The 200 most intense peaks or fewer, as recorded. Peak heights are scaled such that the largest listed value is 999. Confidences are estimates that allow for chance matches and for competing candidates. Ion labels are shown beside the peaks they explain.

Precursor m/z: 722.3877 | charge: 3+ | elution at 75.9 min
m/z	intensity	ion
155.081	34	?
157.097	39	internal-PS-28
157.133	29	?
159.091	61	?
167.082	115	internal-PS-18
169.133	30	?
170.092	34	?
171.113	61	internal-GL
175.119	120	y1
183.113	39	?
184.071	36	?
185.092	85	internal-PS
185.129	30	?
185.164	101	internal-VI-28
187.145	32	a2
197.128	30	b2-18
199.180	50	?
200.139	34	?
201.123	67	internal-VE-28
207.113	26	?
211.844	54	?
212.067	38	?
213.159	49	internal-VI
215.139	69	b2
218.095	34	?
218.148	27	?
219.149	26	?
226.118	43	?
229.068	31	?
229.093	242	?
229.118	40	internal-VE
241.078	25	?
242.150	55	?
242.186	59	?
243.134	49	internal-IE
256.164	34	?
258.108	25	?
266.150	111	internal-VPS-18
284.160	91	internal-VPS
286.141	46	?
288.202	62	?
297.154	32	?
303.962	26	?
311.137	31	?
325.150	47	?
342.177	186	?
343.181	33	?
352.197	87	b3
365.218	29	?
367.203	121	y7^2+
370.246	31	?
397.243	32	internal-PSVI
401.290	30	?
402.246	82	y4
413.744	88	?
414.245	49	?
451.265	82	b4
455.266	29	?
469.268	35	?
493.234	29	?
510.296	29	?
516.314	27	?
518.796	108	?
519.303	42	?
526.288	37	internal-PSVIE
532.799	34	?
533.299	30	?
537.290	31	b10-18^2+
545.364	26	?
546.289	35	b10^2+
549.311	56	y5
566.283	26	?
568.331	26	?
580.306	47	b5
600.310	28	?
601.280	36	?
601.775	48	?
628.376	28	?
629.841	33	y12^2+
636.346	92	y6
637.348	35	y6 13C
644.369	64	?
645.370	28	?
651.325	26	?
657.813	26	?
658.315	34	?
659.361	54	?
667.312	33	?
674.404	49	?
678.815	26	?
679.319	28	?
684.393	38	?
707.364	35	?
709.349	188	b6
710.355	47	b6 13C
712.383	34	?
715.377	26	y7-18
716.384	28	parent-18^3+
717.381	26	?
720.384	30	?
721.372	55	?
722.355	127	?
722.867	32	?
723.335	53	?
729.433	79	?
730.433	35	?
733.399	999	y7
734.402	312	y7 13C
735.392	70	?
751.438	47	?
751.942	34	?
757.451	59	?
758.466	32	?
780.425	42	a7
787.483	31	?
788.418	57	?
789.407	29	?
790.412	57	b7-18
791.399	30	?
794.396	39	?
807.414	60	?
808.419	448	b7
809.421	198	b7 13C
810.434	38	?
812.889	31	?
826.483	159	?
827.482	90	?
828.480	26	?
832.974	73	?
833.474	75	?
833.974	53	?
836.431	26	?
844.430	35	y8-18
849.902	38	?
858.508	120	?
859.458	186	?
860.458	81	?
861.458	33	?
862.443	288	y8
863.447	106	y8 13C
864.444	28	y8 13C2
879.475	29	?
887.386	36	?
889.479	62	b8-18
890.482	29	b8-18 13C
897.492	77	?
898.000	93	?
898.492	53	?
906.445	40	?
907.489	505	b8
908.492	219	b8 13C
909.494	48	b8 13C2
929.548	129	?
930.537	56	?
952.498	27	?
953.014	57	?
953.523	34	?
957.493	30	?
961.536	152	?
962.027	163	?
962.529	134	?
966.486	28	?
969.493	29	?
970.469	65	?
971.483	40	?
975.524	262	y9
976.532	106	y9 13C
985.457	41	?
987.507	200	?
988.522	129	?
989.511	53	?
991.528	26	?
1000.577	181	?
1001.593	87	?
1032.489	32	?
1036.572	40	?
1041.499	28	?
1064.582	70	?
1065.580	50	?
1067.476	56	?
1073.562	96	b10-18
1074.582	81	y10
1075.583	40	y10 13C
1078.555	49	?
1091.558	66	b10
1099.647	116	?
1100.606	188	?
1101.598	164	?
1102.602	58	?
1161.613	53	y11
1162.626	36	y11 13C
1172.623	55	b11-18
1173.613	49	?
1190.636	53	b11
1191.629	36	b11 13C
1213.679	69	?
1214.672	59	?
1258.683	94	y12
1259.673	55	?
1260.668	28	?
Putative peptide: TLHVEEVVPSVIEPSFGLGR
Conf.: highly likely
Formula: C98H157N25O30 | Monoisotopic mass: 2164.1528 Da | Error: -5.3 ppm | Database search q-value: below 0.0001 | Protein: Glycine--tRNA ligase (Gars1, Q9CZD3) | Location: 554-573 | Species: Mus musculus | Measured neutral mass: 2164.141 Da
Apparently also in the isolation window: NNLLQAELEELR, 2+, precursor 721.39. Ions: b2 229.09, y2 288.20, b3 342.18, y6 788.42, y8 987.51, y10 1213.68

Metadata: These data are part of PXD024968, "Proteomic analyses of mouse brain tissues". The sample comes from Mus musculus. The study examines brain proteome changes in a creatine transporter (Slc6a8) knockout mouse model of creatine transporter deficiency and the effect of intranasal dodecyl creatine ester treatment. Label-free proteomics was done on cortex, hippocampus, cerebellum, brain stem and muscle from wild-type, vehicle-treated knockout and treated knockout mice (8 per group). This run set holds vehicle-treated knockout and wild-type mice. Tissue proteins run briefly into an SDS-PAGE gel, single band excised, trypsin digested; label-free shotgun LC-MS/MS on a Q Exactive HF; Mascot search against mouse SwissProt. The proteins had been digested by trypsin. The fragmentation method was HCD, and the measurements were made on Q Exactive HF.